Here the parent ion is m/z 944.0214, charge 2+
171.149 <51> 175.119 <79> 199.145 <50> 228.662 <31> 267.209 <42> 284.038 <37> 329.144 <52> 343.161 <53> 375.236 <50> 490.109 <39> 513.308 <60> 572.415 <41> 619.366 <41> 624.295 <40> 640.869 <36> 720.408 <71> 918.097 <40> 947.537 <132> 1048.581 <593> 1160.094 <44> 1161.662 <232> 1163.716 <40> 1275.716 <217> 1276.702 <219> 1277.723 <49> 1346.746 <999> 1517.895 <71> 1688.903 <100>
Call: VVGDGIANLTNLTMLSLR (0.99)
Modifications: none; Chemical formula: C81H143N23O26S; Intensity explained: 78%; Bonds covered: 10 of 17; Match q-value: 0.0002; From protein: Leucine-rich repeat protein soc-2 homolog (LOC113505955, A0A7E5WWH1); Residues: 192-209; Taxon: Trichoplusia ni; Neutral mass: 1886.028 Da
Ions assigned: 175.119 -> y1, 375.236 -> y3, 619.366 -> y5, 720.408 -> y6, 947.537 -> y8, 1048.581 -> y9, 1161.662 -> y10, 1275.716 -> y11, 1346.746 -> y12, 1688.903 -> y16, 199.145 -> b2, 171.149 -> a2, 329.144 -> internal VGDG, 343.161 -> internal GDGI

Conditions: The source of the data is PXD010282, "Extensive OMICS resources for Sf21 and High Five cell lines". Species listed for the study: Spodoptera frugiperda and Trichoplusia ni. Conditions of this sample: strain: High Five; material: cells; extract: tryptic peptides, high pH reversed-phase prefractionated; method: MaxQuant Andromeda peak list, HCD FTMS. The sample was digested using trypsin. These are deconvoluted peaks, so an ion of higher charge, the precursor included, can appear at its 1+ m/z.